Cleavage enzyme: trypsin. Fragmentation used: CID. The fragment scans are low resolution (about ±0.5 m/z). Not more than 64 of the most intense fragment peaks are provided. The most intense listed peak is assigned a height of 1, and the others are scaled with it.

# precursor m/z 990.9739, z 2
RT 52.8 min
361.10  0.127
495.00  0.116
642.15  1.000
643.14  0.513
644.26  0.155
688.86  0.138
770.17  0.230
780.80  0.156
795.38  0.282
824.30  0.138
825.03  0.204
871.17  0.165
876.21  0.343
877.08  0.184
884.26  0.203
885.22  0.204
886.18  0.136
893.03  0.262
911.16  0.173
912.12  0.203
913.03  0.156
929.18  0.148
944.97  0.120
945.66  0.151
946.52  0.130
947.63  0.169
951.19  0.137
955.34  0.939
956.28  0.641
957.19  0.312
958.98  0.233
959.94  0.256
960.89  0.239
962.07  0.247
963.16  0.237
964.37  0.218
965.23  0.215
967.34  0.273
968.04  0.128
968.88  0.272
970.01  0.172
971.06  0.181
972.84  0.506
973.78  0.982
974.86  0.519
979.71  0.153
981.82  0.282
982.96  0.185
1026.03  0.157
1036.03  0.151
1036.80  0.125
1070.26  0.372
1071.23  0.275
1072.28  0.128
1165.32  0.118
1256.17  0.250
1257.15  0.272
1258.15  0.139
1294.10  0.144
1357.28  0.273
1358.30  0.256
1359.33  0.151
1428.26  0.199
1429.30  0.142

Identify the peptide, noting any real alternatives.
1. ASAYC[+57.0215]ATWDANKPLAWR - almost certain

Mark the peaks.
y2 at 361.10 | y5 at 642.15 | y5 13C at 643.14 | y6 at 770.17 | y14^2 at 876.21 | y7 at 884.26 | b8-H2O at 893.03 | b8 at 911.16 | y8 at 955.34 | y8 13C at 956.28 | parent-H2O^2 at 981.82 | b9 at 1026.03 | y9 at 1070.26 | y9 13C at 1071.23 | y11 at 1357.28 | y11 13C at 1358.30

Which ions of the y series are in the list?
y2, y5, y6, y7, y8, y9, y11 and y14.